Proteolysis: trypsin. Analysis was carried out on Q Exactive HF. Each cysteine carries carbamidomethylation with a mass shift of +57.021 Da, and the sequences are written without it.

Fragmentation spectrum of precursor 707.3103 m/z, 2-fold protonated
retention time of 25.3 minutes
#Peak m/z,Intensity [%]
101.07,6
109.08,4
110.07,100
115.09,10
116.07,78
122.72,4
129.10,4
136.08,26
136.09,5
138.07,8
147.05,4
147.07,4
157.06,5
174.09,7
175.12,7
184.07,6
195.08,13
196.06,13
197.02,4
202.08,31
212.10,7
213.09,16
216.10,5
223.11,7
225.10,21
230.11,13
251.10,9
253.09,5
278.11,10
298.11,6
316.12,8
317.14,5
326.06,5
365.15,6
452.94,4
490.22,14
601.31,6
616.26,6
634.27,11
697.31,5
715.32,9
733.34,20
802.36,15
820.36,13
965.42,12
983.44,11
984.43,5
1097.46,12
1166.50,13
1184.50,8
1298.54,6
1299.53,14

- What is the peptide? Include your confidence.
  HSQHGSVSYNSNP (confidence 0.99)

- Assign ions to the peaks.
  110.07  Imm-H
116.07  y1
202.08  internal-NS
136.08  Imm-Y
225.10  b2
733.34  b7
213.09  y2-NH3
802.36  b8-H2O
490.22  b4
230.11  y2
820.36  b8
1166.50  b11-H2O
1097.46  b10
965.42  b9-H2O
634.27  b6
983.44  b9
278.11  internal-YN
251.10  internal-SY
715.32  b7-H2O
316.12  internal-NSN
1184.50  b11
223.11  internal-SY-CO
174.09  internal-NS-CO
212.10  y2-H2O
365.15  internal-SYN
184.07  internal-NS-H2O
616.26  b6-H2O
1298.54  b12
298.11  internal-NSN-H2O
101.07  Imm-Q
216.10  internal-SQ
317.14  y3

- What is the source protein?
  Filaggrin (FLG, P20930), residues 3993 to 4005.

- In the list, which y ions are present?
  y1, y2 and y3.

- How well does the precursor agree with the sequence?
  The calculated m/z equals 707.3107; accordingly, the error equals -0.6 ppm.

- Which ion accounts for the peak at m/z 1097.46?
  The ion at m/z 1097.46 is b10, corresponding to the first 10 residues (HSQHGSVSYN), charge 1+.